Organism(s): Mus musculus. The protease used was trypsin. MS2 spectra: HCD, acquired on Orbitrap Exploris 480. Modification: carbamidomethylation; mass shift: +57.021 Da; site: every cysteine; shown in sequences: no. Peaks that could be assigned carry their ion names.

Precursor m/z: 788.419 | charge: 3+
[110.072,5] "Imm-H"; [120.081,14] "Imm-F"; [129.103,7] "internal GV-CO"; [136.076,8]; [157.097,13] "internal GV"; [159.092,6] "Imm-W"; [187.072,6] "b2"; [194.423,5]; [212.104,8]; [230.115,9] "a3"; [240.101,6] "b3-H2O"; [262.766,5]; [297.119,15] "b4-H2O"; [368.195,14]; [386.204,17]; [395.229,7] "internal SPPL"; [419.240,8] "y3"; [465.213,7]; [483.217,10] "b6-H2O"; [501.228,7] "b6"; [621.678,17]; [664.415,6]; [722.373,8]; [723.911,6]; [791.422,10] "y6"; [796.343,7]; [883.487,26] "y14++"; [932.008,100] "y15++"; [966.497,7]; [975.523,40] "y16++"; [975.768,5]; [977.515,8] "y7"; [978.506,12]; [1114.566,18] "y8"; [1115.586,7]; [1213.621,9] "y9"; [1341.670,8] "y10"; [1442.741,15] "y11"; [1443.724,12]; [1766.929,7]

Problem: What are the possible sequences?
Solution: EGAGVSPPLITQVHWCVLPFR
Posterior probability: 99%

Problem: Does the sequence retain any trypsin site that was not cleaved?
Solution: Count: 0.

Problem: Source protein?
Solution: WD repeat-containing protein 54 (Wdr54, Q9R0D8), residues 63 to 83.

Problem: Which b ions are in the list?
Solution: b2 and b6.

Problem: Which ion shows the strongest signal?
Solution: The identity of the m/z 932.008 peak is y15++: the last 15 residues (PPLITQVHWCVLPFR), charge 2+.